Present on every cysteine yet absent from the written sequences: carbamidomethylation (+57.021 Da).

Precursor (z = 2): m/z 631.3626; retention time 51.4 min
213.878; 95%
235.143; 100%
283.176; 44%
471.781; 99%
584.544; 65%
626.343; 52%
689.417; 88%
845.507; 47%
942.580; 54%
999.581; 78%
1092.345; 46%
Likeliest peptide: VYGPGVAK[+72.0211]TGLK
Confidence: very low, 35%
Next best: VYGPGVAKTGLK[+72.0211] (very low, 5%); other (low, 60%)
Same sequence; the site is what is uncertain.
Labelled peaks, taking the likeliest candidate: a2 at 235.143; y9(2+) at 471.781; y6 at 689.417; y10 at 999.581; y8 at 845.507

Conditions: The sample comes from Homo sapiens. Recorded for this sample: strain: HepG2; material: cells; health: hepatoblastoma; genotype: wild type; extract: lysine lactylation peptide enrichment (pan anti-Kla). Peptides were generated by digestion with trypsin. Tandem mass spectra were obtained on Q Exactive HF by means of HCD fragmentation.